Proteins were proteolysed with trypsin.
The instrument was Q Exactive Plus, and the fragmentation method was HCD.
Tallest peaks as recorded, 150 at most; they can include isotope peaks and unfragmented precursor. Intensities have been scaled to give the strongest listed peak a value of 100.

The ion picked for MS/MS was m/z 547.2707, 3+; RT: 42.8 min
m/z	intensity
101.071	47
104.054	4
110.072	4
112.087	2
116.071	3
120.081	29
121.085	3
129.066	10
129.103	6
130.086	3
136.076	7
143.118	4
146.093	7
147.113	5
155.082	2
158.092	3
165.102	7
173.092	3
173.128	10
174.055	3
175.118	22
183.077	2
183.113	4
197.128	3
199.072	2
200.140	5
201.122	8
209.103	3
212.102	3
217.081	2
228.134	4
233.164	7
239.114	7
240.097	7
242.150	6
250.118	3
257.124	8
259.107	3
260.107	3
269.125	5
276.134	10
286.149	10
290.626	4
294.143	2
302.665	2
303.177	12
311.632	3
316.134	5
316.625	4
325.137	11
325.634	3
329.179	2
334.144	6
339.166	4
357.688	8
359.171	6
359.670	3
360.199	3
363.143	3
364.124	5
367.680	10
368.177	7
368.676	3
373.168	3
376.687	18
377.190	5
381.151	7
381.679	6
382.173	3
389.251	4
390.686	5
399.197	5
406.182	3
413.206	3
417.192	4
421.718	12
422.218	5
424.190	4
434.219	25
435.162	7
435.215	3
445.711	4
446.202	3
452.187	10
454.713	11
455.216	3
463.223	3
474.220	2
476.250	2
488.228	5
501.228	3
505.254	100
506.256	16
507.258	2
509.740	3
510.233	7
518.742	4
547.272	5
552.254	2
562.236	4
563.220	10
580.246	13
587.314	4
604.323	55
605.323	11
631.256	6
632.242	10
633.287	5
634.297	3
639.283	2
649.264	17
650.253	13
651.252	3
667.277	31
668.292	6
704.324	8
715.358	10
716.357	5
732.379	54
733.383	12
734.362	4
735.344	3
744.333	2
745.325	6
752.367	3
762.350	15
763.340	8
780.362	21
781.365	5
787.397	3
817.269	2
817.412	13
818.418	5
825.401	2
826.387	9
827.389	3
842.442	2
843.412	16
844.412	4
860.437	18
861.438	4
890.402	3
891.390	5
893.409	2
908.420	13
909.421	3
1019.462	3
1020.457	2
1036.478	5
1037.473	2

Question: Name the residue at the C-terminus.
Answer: R (arginine).

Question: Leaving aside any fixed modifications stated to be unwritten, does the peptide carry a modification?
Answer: No, none to report.

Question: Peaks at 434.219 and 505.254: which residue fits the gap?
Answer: Here the gap is 71.035, a match for alanine (A) with its residue mass of 71.037.

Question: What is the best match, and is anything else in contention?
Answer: QDHAQSLQQVAMQR 0.99

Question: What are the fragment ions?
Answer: {"101.07": "a1", "104.05": "immonium M", "110.07": "immonium H", "112.09": "immonium R-NH3", "158.09": "y1-NH3", "173.13": "internal-SL-CO", "175.12": "y1", "183.11": "internal-SL-H2O", "200.14": "internal-QV-CO", "201.12": "internal-SL", "209.10": "internal-HA", "228.13": "internal-QV", "242.15": "internal-LQ", "257.12": "internal-QQ", "260.11": "internal-MQ", "286.15": "y2-NH3", "290.63": "b5^2+", "302.67": "y5^2+", "303.18": "y2", "325.14": "b6-H2O^2+", "329.18": "internal-QSL", "334.14": "b6^2+", "363.14": "b3-H2O", "364.12": "b3-NH3", "381.15": "b3", "381.68": "b7-H2O^2+", "382.17": "b7-NH3^2+", "390.69": "b7^2+", "417.19": "y3-NH3", "424.19": "a4", "434.22": "y3", "435.16": "b4-NH3", "445.71": "b8-H2O^2+", "446.20": "b8-NH3^2+", "452.19": "b4", "454.71": "b8^2+", "455.22": "b8^2+ iso1", "488.23": "y4-NH3", "505.25": "y4", "506.26": "y4 iso1", "507.26": "y4 iso2", "509.74": "b9-H2O^2+", "510.23": "b9-NH3^2+", "518.74": "b9^2+", "547.27": "precursor^3+", "552.25": "a5", "562.24": "b5-H2O", "563.22": "b5-NH3", "580.25": "b5", "604.32": "y5", "605.32": "y5 iso1", "639.28": "a6", "649.26": "b6-H2O", "650.25": "b6-NH3", "651.25": "b6-NH3 iso1", "667.28": "b6", "715.36": "y6-NH3", "716.36": "y6-NH3 iso1", "732.38": "y6", "733.38": "y6 iso1", "752.37": "a7", "762.35": "b7-H2O", "763.34": "b7-NH3", "780.36": "b7", "781.37": "b7 iso1", "843.41": "y7-NH3", "844.41": "y7-NH3 iso1", "860.44": "y7", "861.44": "y7 iso1", "890.40": "b8-H2O", "891.39": "b8-NH3", "908.42": "b8", "909.42": "b8 iso1", "1036.48": "b9", "1037.47": "b9 iso1"}

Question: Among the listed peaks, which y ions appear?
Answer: y1, y2, y3, y4, y5, y6 and y7.

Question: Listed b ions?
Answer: b3, b4, b5, b6, b7, b8 and b9.

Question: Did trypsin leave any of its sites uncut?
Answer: Zero.

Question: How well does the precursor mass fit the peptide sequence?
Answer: Error in ppm: +0.4 (calculated m/z 547.2705).